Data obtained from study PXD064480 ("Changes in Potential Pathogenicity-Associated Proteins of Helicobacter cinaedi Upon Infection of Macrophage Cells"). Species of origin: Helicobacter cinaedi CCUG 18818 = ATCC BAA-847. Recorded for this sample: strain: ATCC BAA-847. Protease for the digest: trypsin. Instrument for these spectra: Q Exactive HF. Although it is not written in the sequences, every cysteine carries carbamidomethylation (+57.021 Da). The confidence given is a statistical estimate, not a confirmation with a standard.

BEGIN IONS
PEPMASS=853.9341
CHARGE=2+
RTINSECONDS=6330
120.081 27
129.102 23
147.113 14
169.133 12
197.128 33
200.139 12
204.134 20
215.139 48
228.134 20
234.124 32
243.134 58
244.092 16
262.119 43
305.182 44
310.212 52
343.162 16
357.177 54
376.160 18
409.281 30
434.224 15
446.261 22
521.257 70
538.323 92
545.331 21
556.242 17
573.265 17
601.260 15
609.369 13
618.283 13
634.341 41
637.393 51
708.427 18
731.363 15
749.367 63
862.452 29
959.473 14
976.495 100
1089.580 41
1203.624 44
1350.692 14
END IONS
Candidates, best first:
1. IENFNINIDISETGK (confidence 99%)
Precursor mass error: +0.8 ppm; Matched intensity: 70%; Cleavages seen: 13 of 14; Protein match: ATP synthase subunit alpha (atpA, A0AAI8MN17); Residues whose order the peaks leave open: I1-E2
Fragment ions:
120.081 → imm(F)
129.102 → y1-H2O
147.113 → y1
200.139 → NI-CO internal
204.134 → y2
215.139 → a2
228.134 → NI internal
234.124 → NF-CO internal
243.134 → b2
244.092 → EN internal
262.119 → NF internal
305.182 → y3
343.162 → NID internal
357.177 → b3
376.160 → NFN internal
434.224 → y4
521.257 → y5
601.260 → b5-NH3
618.283 → b5
634.341 → y6
749.367 → y7
862.452 → y8
959.473 → y9-NH3
976.495 → y9
1089.580 → y10
1203.624 → y11
1350.692 → y12